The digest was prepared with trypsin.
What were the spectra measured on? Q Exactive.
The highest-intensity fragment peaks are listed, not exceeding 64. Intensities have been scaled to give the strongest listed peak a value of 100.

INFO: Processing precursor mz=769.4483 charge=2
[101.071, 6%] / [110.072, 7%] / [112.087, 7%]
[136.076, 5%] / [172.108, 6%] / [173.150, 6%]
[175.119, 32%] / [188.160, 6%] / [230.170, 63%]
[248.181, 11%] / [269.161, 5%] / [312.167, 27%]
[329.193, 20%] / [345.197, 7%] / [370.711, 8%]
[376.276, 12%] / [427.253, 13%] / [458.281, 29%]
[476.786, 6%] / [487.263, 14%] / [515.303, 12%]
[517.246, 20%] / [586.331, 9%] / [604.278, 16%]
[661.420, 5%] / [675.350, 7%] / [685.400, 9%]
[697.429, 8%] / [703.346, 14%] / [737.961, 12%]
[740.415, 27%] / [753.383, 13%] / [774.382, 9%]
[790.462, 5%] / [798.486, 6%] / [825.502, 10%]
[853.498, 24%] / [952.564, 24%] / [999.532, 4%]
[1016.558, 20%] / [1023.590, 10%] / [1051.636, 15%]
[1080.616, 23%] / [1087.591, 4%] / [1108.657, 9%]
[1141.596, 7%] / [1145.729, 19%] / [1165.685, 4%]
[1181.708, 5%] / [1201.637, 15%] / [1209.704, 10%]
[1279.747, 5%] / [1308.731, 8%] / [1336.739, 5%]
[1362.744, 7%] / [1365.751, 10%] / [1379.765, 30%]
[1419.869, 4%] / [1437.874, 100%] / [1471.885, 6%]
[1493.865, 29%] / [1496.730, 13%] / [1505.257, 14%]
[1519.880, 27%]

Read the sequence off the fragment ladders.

Precursor record: m/z 769.4483 | charge 2+ | neutral mass 1536.882 Da.

y ions in order from the C-terminus, measured from water plus a proton (19.018):
y1 175.119: +156.101 = R
y3 329.193: +154.074 = maybe G + P; order not shown
y5 487.263: +158.070 = maybe A + S, or G + T; order not shown
y6 586.331: +99.068 = V
y7 685.400: +99.069 = V
y8 798.486: +113.086 = L/I
y10 1023.590: +225.104 = maybe P + Q; order not shown
y11 1080.616: +57.026 = G
From the last y ion to the whole peptide (MH+): 457.27 = maybe D + L/I, or E + V, or M + P, after taking off the terminal +229.16; order not shown

Take a proton (1.007) as the start and read the b series from the N-terminus:
b(n) 458.281: +457.274 = maybe D + L/I, or E + V, or M + P, after taking off the terminal +229.16; order not shown
b(n) 515.303: +57.022 = G
b(n) 740.415: +225.112 = maybe P + Q; order not shown
b(n) 853.498: +113.083 = L/I
b(n) 952.564: +99.066 = V
b(n) 1051.636: +99.072 = V
b(n) 1108.657: +57.021 = G
b(n) 1209.704: +101.047 = T
Remaining mass between the last b ion and MH+ - H2O: 310.17 = a gap that this step does not resolve

What the steps support is <457.274>G<225.112>LVVGT<154.074>R; they leave the rest open. L = Leu or Ile.

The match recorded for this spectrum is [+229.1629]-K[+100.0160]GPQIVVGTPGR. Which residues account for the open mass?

457.274: [+229.1629]-K[+100.0160], 457.274 by calculation
225.112: PQ, 225.111 by calculation
154.074: PG, 154.074 by calculation
Its calculated mass is 1536.883 Da, and the precursor gives 1536.882.

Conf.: highly likely
Ions assigned: {"tag ion": 230.170, "y1": 175.119, "b1": 458.281, "y3-NH3": 312.167, "b4": 740.415, "b5": 853.498, "b6": 952.564, "y11": 1080.616, "y3": 329.193, "b7": 1051.636, "y5": 487.263, "b2": 515.303, "y10": 1023.590, "b9": 1209.704, "a5": 825.502, "y7": 685.400, "b8": 1108.657, "y6": 586.331, "imm(R-NH3)": 112.087, "imm(Q)": 101.071, "y8": 798.486, "b6++": 476.786, "a9": 1181.708}